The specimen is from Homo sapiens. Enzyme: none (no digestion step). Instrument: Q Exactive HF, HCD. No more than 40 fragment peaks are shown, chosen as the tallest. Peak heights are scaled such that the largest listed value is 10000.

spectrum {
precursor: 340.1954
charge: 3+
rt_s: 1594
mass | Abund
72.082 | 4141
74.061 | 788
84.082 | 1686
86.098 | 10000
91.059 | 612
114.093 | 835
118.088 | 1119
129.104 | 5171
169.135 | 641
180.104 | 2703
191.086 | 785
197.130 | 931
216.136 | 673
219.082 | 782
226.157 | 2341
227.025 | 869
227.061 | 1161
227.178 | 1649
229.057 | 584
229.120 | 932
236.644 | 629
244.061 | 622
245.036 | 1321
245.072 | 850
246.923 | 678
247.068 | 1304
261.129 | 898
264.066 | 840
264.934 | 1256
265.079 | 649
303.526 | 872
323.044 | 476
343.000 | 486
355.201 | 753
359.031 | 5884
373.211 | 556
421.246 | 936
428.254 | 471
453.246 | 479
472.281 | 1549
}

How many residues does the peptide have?
It contains 9 residues.

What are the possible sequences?
* LM(+15.99)ASKPKEV - 98%

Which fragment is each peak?
72.08 (immonium V); 84.08 (immonium K-NH3); 86.10 (immonium L/I); 118.09 (y1); 197.13 (b2-CH4SO); 229.12 (y2-H2O); 236.64 (y4++); 261.13 (b2); 355.20 (b4-CH4SO); 421.25 (y8-CH4SO++); 453.25 (y8++); 472.28 (y4)

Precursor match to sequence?
The m/z calculates to 340.1916, so the error is +11.3 ppm.

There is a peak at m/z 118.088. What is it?
The ion y1 accounts for m/z 118.088: the last residue (V), charge 1+.

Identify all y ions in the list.
y1, y4 and y8.

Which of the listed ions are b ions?
b2.